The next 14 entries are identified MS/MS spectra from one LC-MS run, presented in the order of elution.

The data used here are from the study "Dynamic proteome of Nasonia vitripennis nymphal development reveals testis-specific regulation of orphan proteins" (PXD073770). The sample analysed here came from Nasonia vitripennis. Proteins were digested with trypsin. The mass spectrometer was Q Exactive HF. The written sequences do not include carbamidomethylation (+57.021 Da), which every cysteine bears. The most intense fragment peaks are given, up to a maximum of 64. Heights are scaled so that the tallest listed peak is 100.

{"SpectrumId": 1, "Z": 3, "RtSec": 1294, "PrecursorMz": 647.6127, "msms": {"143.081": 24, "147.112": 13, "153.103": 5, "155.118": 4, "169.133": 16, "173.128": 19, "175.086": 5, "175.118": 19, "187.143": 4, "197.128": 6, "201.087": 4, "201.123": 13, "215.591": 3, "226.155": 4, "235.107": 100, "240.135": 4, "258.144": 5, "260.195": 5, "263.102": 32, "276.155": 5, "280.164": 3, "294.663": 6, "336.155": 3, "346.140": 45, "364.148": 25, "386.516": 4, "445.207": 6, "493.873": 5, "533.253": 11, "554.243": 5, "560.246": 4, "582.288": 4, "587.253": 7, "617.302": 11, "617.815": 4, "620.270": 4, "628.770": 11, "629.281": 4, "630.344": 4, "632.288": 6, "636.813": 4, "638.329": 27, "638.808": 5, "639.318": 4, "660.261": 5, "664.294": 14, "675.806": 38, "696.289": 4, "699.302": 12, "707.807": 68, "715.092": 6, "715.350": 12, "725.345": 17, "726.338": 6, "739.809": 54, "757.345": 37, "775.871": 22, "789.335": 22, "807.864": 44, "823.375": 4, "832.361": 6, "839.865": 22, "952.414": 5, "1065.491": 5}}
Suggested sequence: DFTVSAM[Oxidation]HGDM[Oxidation]EQRER
Chance of being right: 0.90
Precursor error: +0.5 ppm | Cleavages seen: 7 of 15
Fragment assignments:
y1: 175.118
a2: 235.107
internal VSA-18: 240.135
internal VSA: 258.144
b2: 263.102
y4^2+: 294.663
a3: 336.155
b3-18: 346.140
b3: 364.148
b4-18: 445.207
y14^3+: 560.246
y9^2+: 587.253
y11-64^2+: 664.294
y11^2+: 696.289
y12-64^2+: 707.807
y12^2+: 739.809
y13-64^2+: 757.345
y13^2+: 789.335
y14-64^2+: 807.864
y14^2+: 839.865

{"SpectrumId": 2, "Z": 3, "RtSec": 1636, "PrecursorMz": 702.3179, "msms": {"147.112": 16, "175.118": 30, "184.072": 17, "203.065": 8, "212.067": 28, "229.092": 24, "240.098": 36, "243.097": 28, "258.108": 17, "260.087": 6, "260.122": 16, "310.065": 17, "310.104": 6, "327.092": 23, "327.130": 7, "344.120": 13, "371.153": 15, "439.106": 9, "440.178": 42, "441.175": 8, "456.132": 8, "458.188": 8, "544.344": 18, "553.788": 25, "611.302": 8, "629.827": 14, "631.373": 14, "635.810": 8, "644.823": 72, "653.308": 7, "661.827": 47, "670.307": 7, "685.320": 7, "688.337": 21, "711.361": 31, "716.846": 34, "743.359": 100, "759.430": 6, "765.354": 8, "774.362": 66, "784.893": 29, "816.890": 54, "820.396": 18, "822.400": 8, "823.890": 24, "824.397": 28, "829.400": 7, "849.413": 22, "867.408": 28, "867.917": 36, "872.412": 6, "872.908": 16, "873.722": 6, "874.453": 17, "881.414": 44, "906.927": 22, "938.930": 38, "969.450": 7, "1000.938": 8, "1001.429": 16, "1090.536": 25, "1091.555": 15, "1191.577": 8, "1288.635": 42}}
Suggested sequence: NNDEFYTDSNGREM[Oxidation]LKR
Chance of being right: 0.99
Precursor error: +1.8 ppm | Cleavages seen: 8 of 16
Fragment assignments:
y1: 175.118
b2-17: 212.067
b2: 229.092
b3-17: 327.092
b3: 344.120
internal EFY: 440.178
b4-17: 456.132
y9^2+: 553.788
y10^2+: 611.302
y11-64^2+: 629.827
y11-17^2+: 653.308
y11^2+: 661.827
y12-64^2+: 711.361
y12^2+: 743.359
y13-64^2+: 784.893
y13^2+: 816.890
y14-64^2+: 849.413
y14-18^2+: 872.412
y14-17^2+: 872.908
y14^2+: 881.414
y15-64^2+: 906.927
y15^2+: 938.930

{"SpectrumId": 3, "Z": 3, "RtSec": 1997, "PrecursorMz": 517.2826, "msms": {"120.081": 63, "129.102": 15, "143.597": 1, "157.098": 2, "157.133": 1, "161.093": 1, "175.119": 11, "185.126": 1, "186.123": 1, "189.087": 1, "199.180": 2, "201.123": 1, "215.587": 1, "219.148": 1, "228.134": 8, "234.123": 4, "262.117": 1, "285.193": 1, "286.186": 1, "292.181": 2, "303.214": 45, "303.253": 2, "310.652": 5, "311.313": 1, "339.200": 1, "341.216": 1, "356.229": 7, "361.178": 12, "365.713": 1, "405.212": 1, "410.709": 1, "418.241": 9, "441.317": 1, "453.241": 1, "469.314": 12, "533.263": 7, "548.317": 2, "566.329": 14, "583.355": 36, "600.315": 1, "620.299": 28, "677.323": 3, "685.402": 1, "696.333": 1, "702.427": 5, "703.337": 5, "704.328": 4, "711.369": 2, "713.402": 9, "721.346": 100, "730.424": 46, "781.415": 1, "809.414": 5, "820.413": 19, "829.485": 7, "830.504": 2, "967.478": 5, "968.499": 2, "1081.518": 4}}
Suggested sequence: KGVAINFVTSDDKR
Chance of being right: 0.99
Precursor error: -0.0 ppm | Cleavages seen: 13 of 13
Fragment assignments:
imm(F): 120.081
internal GV-28: 129.102
y2-17^2+: 143.597
internal GV: 157.098
internal AI-28: 157.133
internal TS-28: 161.093
y1: 175.119
internal AI: 185.126
b2: 186.123
internal TS: 189.087
internal VT: 201.123
internal IN: 228.134
internal NF-28: 234.123
internal NF: 262.117
b3: 285.193
y2-17: 286.186
b6^2+: 292.181
y2: 303.214
y5^2+: 310.652
b4-17: 339.200
internal GVAI: 341.216
b4: 356.229
y6^2+: 361.178
b7^2+: 365.713
y7^2+: 410.709
y3: 418.241
a5: 441.317
b5: 469.314
y4: 533.263
b6-17: 566.329
b6: 583.355
y5: 620.299
a7: 702.427
y6-18: 703.337
y6-17: 704.328
y13^2+: 711.369
b7-17: 713.402
y6: 721.346
b7: 730.424
y7: 820.413
b8: 829.485
y8: 967.478
y9: 1081.518

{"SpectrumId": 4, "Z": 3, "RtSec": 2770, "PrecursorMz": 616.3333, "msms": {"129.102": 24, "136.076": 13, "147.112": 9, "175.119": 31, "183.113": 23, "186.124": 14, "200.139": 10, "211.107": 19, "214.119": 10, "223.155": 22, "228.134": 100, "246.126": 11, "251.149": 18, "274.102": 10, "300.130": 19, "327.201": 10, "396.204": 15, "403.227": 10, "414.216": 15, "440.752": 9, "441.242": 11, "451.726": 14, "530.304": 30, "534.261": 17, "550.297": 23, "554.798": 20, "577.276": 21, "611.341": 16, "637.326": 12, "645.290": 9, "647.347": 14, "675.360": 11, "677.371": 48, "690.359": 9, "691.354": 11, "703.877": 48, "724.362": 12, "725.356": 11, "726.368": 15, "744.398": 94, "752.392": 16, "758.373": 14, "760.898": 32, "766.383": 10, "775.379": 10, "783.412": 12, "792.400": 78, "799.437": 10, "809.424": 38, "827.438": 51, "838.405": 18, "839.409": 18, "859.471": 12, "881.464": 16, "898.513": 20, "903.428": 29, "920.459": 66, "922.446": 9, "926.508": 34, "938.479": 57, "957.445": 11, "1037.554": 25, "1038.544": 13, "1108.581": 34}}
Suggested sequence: LNVNGGAIAVGHPLGASGSR
Chance of being right: 0.99
Precursor error: -1.6 ppm | Cleavages seen: 13 of 19
Fragment assignments:
y1: 175.119
internal NV-28: 186.124
a2: 200.139
b2-17: 211.107
internal NV: 214.119
b2: 228.134
internal NGGA: 300.130
b3: 327.201
b4: 441.242
y6: 534.261
y12^2+: 554.798
y13^2+: 611.341
y7: 647.347
y15^2+: 675.360
b15-17^2+: 677.371
y16^2+: 703.877
y8: 744.398
y17-17^2+: 752.392
y17^2+: 760.898
y9: 881.464
y10-18: 920.459
y10: 938.479
y11: 1037.554
y12: 1108.581

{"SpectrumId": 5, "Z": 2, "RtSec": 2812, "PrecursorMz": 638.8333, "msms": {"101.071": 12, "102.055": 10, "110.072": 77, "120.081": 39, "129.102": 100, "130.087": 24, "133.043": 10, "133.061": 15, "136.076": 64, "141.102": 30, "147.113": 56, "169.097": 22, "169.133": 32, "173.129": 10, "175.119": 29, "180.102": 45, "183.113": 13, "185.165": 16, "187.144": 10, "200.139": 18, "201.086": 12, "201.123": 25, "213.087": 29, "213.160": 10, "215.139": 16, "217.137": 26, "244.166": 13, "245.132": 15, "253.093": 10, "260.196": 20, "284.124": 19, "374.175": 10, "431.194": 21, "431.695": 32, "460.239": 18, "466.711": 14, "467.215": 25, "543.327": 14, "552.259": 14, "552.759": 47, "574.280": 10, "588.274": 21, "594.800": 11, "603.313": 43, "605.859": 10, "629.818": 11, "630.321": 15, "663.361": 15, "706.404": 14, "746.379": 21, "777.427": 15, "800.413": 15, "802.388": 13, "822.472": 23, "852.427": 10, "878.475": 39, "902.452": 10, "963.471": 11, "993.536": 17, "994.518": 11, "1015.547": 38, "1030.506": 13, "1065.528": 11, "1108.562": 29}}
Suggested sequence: APDGNGGLYTALK
Chance of being right: 0.99
Precursor error: +4.8 ppm | Cleavages seen: 6 of 12
Fragment assignments:
y1-18: 129.102
y1-17: 130.087
imm(Y): 136.076
a2: 141.102
y1: 147.113
b2: 169.097
y2: 260.196
b3: 284.124
y12-17^2+: 594.800
y12^2+: 603.313
parent-17^2+: 630.321
y8: 822.472
y10: 993.536
y11: 1108.562
Looks chimeric with: LMEVINDPESK (2+, m/z 637.82): b2 245.132, b3 374.175, y4 460.239, y7 802.388, y9 1030.506

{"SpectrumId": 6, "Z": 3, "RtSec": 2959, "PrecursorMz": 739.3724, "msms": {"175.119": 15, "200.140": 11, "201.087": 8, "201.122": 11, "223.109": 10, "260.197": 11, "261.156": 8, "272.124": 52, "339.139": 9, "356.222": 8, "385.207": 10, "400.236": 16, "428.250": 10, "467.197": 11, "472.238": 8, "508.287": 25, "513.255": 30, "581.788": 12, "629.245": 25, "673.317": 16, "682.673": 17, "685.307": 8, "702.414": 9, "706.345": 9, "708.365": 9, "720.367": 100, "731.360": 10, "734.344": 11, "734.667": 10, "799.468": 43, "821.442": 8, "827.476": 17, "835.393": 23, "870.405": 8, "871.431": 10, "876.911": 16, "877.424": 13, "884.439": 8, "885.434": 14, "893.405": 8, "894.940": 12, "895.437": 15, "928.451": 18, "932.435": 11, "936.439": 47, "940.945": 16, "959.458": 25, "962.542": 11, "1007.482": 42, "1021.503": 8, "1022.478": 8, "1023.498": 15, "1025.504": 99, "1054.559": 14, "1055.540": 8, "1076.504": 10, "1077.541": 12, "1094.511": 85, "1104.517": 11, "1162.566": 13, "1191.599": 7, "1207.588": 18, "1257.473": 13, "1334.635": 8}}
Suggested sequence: VAKENNVDAIHPGYGFLSER
Chance of being right: 0.99
Precursor error: -3.1 ppm | Cleavages seen: 10 of 19
Fragment assignments:
y1: 175.119
b4: 428.250
y9^2+: 513.255
y10^2+: 581.788
y18^3+: 682.673
y6: 708.365
y13^2+: 731.360
y7: 871.431
y16^2+: 894.940
y16^2+ 13C: 895.437
y8: 928.451
y17^2+: 959.458
y9-18: 1007.482
b19^2+: 1021.503
y18^2+: 1023.498
y9: 1025.504
b10: 1054.559
y10: 1162.566
b11: 1191.599
Looks chimeric with: AAELSATDPDYGIR (2+, m/z 739.86): b3 272.124, b4 385.207, b5 472.238, y4 508.287, y6 720.367, y7 835.393, y8 936.439, y10 1094.511, y11 1207.588

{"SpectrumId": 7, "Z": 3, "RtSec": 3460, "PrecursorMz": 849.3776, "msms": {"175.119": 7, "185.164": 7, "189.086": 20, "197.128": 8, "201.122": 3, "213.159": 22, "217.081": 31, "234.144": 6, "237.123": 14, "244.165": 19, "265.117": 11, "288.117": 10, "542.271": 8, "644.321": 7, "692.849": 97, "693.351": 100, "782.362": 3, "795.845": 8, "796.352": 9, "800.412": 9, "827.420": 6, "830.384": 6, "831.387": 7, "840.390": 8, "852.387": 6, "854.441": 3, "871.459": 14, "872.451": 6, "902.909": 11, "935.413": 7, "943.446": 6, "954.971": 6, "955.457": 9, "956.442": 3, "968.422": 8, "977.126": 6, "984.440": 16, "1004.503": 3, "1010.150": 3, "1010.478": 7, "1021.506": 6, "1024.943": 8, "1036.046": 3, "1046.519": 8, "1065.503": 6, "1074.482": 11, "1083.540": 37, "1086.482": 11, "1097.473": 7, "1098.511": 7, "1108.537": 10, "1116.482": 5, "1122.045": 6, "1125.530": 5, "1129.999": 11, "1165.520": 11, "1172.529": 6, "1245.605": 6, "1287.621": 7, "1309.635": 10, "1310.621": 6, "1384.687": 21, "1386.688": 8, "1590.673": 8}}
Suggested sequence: SEASGFYTICMTDPDAPSRSEPK
Chance of being right: 0.99
Precursor error: +0.3 ppm | Cleavages seen: 10 of 22
Fragment assignments:
a2: 189.086
b2: 217.081
y2: 244.165
b3: 288.117
y10^2+: 542.271
y14^2+: 795.845
y14^2+ 13C: 796.352
y15^2+: 852.387
y8-17: 854.441
y8: 871.459
y16^2+: 902.909
b9: 956.442
y17^2+: 984.440
y10: 1083.540
y19^2+: 1086.482
y20^2+: 1129.999
y21^2+: 1165.520
y14: 1590.673

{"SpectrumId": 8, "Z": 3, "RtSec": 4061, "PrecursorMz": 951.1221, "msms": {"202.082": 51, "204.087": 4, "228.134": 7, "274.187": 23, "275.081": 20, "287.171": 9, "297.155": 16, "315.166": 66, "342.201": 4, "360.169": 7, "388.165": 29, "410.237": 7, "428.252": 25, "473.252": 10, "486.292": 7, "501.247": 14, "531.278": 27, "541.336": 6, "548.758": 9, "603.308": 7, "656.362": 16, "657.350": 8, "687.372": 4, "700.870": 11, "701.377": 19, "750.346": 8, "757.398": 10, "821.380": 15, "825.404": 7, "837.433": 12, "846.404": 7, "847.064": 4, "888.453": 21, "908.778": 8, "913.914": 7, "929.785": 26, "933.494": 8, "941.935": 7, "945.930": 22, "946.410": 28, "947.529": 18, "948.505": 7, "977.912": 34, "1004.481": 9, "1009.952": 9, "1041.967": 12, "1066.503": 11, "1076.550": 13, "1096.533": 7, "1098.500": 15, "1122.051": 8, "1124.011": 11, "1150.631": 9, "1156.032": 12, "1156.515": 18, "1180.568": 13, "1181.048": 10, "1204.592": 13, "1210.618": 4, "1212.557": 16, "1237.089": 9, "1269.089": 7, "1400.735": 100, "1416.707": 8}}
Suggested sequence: SNIILDIKPWDDETDM[Oxidation]KAM[Oxidation]EAEVR
Chance of being right: 0.99
Precursor error: +1.0 ppm | Cleavages seen: 12 of 23
Fragment assignments:
b2: 202.082
y2: 274.187
a3: 287.171
b3-18: 297.155
b3: 315.166
internal ILD: 342.201
b4-18: 410.237
b4: 428.252
b5: 541.336
y9^2+: 548.758
y5: 603.308
b6: 656.362
y6: 750.346
y7: 821.380
y21^3+: 846.404
parent-64^3+: 929.785
y16^2+: 977.912
y17^2+: 1041.967
y18-64^2+: 1066.503
y18^2+: 1098.500
y19-64^2+: 1124.011
y19^2+: 1156.032
b20-17^2+: 1181.048
y20^2+: 1212.557
y21^2+: 1269.089
Looks chimeric with: GGCIIPVQEPSVTTSLSR (2+, m/z 951.00): b3 275.081, b4 388.165, b5 501.247, y13 1400.735

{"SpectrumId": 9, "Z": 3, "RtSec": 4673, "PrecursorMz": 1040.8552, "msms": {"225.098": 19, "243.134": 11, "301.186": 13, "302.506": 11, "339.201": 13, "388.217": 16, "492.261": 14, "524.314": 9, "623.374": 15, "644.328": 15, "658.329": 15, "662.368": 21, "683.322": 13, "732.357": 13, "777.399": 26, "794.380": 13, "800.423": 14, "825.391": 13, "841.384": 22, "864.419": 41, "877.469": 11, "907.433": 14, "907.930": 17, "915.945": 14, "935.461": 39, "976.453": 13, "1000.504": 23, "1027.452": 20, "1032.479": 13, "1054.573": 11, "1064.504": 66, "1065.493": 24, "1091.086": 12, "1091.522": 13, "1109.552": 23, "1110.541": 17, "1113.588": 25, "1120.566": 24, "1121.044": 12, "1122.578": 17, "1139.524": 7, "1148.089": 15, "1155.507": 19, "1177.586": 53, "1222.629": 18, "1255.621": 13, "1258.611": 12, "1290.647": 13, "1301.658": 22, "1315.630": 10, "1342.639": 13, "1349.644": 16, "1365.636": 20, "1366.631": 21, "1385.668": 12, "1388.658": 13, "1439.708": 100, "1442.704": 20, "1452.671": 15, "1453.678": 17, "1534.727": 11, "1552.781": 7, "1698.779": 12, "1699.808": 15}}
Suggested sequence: IISKIENQQGM[Oxidation]TNLDEIIEASDGIM[Oxidation]VAR
Chance of being right: 0.90
Precursor error: -1.3 ppm | Cleavages seen: 12 of 27
Fragment assignments:
y4: 492.261
y6: 662.368
y7: 777.399
y8-64: 800.423
y8: 864.419
b16-17^2+: 907.433
b16-17^2+ 13C: 907.930
b16^2+: 915.945
y9: 935.461
y10-64: 1000.504
b9: 1054.573
y10: 1064.504
y11-64: 1113.588
b20-17^2+: 1120.566
y11: 1177.586
b23^2+: 1258.611
y12: 1290.647
b25^2+: 1388.658
y14: 1534.727
Looks chimeric with: VM[Oxidation]EDFGYIYDSSIGVSPGK (2+, m/z 1040.49): y3 301.186, y4 388.217, y11 1109.552, y12 1222.629, y14 1442.704

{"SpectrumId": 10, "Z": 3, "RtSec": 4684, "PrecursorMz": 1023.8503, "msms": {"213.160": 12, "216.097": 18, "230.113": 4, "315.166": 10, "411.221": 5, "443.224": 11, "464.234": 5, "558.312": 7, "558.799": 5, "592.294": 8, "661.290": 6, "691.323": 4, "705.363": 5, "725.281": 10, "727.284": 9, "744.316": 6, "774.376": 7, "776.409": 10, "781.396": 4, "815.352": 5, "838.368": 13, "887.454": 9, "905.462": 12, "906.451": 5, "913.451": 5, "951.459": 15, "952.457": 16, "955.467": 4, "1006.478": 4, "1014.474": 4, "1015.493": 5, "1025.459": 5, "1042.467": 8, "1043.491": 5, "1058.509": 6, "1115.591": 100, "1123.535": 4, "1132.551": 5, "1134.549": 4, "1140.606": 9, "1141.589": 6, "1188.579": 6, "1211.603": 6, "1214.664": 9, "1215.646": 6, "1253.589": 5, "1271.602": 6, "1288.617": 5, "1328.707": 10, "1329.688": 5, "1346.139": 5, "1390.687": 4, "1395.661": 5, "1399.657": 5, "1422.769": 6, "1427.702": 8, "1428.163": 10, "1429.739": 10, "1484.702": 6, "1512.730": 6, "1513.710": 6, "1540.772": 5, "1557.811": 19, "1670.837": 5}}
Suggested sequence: TNVQDGEAGGITQQIGATNVPIEAIQESTK
Chance of being right: 0.99
Precursor error: +0.9 ppm | Cleavages seen: 17 of 29
Fragment assignments:
b2: 216.097
internal TQ: 230.113
b3: 315.166
internal PIEA: 411.221
b4: 443.224
y4: 464.234
y5: 592.294
b7-17: 727.284
b7: 744.316
y7: 776.409
b8: 815.352
y8-18: 887.454
y8: 905.462
b11-17: 1025.459
b11: 1042.467
y10: 1115.591
y11: 1214.664
b13-18: 1253.589
b13: 1271.602
y12: 1328.707
b14: 1399.657
y13: 1429.739
b15: 1512.730
y15-17: 1540.772
y15: 1557.811

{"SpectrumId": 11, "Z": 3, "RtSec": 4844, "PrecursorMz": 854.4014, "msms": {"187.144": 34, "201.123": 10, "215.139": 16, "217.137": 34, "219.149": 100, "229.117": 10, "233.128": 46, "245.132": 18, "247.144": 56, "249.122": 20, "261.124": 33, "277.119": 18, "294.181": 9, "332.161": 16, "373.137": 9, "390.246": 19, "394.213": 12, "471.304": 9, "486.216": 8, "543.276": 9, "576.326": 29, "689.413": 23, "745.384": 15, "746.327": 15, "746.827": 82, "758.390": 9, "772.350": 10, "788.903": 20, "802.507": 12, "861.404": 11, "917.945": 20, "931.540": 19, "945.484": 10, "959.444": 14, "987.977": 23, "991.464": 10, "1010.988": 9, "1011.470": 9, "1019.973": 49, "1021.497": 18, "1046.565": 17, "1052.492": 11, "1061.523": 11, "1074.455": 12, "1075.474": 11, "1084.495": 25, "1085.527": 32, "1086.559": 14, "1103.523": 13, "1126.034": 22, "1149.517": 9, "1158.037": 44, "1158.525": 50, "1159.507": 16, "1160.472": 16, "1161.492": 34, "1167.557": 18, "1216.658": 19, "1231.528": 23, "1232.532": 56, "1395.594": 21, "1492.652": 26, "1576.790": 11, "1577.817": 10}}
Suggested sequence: FVFEGM[Oxidation]EESGSEGLDELLWSRK
Chance of being right: 0.99
Precursor error: +1.2 ppm | Cleavages seen: 13 of 21
Fragment assignments:
a2: 219.149
b2: 247.144
y3: 390.246
b3: 394.213
y4: 576.326
y5: 689.413
y13^2+: 745.384
y20^3+: 772.350
y14^2+: 788.903
y16^2+: 917.945
y7: 931.540
y18-64^2+: 987.977
y17^2+: 991.464
y18-17^2+: 1011.470
y18^2+: 1019.973
y8: 1046.565
y19-64^2+: 1052.492
y19^2+: 1084.495
y20-64^2+: 1126.034
y20-17^2+: 1149.517
y20^2+: 1158.037
y10: 1216.658
y14: 1576.790

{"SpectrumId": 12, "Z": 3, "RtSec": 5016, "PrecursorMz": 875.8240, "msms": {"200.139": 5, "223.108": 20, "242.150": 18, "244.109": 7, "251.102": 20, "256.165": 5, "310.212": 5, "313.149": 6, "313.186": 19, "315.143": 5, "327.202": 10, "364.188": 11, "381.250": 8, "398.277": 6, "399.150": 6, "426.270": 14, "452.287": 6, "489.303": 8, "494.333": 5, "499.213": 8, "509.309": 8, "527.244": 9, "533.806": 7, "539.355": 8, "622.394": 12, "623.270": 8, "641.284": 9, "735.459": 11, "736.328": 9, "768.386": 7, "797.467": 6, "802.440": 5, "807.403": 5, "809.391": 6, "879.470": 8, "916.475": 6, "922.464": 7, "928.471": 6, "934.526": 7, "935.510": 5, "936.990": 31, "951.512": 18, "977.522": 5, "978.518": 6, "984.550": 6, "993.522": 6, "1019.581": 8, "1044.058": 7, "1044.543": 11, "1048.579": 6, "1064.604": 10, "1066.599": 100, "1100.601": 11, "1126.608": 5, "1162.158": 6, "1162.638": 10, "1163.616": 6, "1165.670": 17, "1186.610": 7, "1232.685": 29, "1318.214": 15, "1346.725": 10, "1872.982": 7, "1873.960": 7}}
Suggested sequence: AVAALLTIPDADKNPALSEFVTQIK
Chance of being right: 0.90
Precursor error: +2.9 ppm | Cleavages seen: 11 of 24
Fragment assignments:
b3: 242.150
internal AAL: 256.165
b4: 313.186
a5: 398.277
internal PDAD: 399.150
b5: 426.270
y4: 489.303
internal PDADK: 527.244
b6: 539.355
b7-18: 622.394
internal PDADKN: 641.284
y17-17^2+: 928.471
y17^2+: 936.990
y8: 951.512
y18^2+: 993.522
y19^2+: 1044.058
y9: 1064.604
y20^2+: 1100.601
y11: 1232.685
y12: 1346.725
y17: 1872.982

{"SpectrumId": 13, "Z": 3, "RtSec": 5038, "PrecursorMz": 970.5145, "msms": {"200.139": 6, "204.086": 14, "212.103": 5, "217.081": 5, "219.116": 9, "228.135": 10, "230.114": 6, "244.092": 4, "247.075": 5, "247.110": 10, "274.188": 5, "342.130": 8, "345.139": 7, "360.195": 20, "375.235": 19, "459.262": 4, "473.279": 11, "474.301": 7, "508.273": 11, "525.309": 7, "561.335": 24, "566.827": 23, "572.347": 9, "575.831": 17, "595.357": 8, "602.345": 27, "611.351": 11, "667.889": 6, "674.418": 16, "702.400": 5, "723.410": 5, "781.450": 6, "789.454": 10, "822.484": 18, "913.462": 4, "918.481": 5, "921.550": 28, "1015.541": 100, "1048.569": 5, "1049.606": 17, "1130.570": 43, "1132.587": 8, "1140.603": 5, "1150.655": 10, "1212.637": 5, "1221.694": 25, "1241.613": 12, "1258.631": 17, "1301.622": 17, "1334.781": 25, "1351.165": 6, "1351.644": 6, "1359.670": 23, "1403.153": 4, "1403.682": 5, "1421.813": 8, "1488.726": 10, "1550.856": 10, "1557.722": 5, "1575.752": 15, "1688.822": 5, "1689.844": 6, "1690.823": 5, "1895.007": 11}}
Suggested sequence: RPLIDQVVQTALSETQDPEDISVTVR
Chance of being right: 0.99
Precursor error: +2.6 ppm | Cleavages seen: 20 of 25
Fragment assignments:
internal QV-28: 200.139
internal QT-18: 212.103
internal SE: 217.081
internal QV: 228.135
internal QT: 230.114
internal DQ: 244.092
y2: 274.188
internal DPE: 342.130
internal TQD: 345.139
y3: 375.235
y4: 474.301
y9^2+: 508.273
b9^2+: 525.309
y5: 561.335
b10-18^2+: 566.827
b10^2+: 575.831
b5: 595.357
b11-18^2+: 602.345
b11^2+: 611.351
b12^2+: 667.889
y6: 674.418
b13-18^2+: 702.400
b6: 723.410
y7: 789.454
b7: 822.484
y8: 918.481
b8: 921.550
y9: 1015.541
b9: 1049.606
y10: 1130.570
b10: 1150.655
b11: 1221.694
y11-17: 1241.613
y11: 1258.631
b12: 1334.781
y12: 1359.670
b13: 1421.813
y13: 1488.726
b14: 1550.856
y14-18: 1557.722
y14: 1575.752
y15: 1688.822
b17: 1895.007

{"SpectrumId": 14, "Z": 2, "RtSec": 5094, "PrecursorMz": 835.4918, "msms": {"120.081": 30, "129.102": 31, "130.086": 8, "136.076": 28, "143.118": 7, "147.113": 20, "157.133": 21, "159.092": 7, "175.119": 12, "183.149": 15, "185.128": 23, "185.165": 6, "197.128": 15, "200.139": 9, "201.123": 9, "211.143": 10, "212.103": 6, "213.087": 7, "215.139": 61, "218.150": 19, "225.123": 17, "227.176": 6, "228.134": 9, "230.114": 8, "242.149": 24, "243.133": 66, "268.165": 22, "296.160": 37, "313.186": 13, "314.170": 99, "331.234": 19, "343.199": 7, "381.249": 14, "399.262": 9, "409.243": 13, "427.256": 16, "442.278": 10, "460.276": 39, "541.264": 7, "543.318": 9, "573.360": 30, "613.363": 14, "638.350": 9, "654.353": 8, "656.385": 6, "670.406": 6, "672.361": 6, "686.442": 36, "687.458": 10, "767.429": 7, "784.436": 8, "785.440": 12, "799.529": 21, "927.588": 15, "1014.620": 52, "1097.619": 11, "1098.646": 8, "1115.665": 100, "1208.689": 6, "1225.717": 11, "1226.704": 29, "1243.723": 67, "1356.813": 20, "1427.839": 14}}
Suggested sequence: ELALQTSQILIELAK
Chance of being right: 0.99
Precursor error: +1.7 ppm | Cleavages seen: 13 of 14
Fragment assignments:
y1-18: 129.102
y1-17: 130.086
y1: 147.113
internal LA-28: 157.133
internal LA: 185.128
y2-18: 200.139
y2-17: 201.123
internal QT-18: 212.103
a2: 215.139
y2: 218.150
b2-18: 225.123
internal IL: 227.176
internal QT: 230.114
internal LQ: 242.149
b2: 243.133
b3-18: 296.160
internal ALQ: 313.186
b3: 314.170
y3: 331.234
internal LQT: 343.199
a4: 399.262
b4-18: 409.243
b4: 427.256
y4: 460.276
y5: 573.360
y11-18^2+: 613.363
b6-18: 638.350
y6: 686.442
y7: 799.529
y8: 927.588
y9: 1014.620
b10: 1097.619
y10-17: 1098.646
y10: 1115.665
y11-18: 1225.717
y11-17: 1226.704
y11: 1243.723
y12: 1356.813
y13: 1427.839